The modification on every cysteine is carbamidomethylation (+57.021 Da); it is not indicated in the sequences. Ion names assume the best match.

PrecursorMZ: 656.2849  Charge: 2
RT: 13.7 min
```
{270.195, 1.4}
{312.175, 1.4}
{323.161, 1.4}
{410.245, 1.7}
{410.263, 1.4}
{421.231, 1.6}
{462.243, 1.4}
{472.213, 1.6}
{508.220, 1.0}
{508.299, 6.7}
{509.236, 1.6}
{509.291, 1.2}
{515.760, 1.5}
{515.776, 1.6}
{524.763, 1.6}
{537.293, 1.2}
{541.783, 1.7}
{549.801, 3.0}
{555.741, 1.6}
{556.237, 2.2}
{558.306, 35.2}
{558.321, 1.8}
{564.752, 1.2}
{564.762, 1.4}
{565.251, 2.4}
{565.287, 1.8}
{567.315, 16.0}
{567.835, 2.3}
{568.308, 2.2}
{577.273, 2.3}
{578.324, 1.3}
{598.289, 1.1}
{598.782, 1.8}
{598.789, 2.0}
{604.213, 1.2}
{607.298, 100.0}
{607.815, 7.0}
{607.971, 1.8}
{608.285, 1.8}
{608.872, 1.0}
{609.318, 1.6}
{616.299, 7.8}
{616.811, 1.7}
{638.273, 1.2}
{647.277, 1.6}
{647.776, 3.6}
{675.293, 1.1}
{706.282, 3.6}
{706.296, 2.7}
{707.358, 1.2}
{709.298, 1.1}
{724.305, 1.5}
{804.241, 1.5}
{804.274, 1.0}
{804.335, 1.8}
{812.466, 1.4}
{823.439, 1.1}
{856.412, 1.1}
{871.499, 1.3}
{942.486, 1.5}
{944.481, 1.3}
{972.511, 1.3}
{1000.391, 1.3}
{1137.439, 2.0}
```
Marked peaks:
270.195	b2
312.175	y2
410.245	b4-H3PO4
508.220	b4
508.299	y4
607.298	parent-H3PO4++
647.277	parent-H2O++
647.776	parent-NH3++
675.293	y5
706.296	b6-H3PO4
804.274	b6
804.335	y6
1000.391	b8
1137.439	b9
Match: LRAS(ph)ES(ph)PVHR [almost certain]
Modifications: phosphorylation on S4 and phosphorylation on S6
Monoisotopic mass: 1310.5534 Da
Mass error: +1.4 ppm
Cleavages seen: 6 of 9
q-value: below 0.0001
From protein: Polyisoprenoid diphosphate/phosphate phosphohydrolase PLPP6 (PLPP6, Q8IY26)
Protein positions: 58-67
Species: Homo sapiens

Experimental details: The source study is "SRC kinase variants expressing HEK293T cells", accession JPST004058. The sample material stems from Homo sapiens. Conditions of this sample: strain: HEK293T; material: cell lysate; extract: TiO2 phosphopeptide enrichment. Digested with trypsin.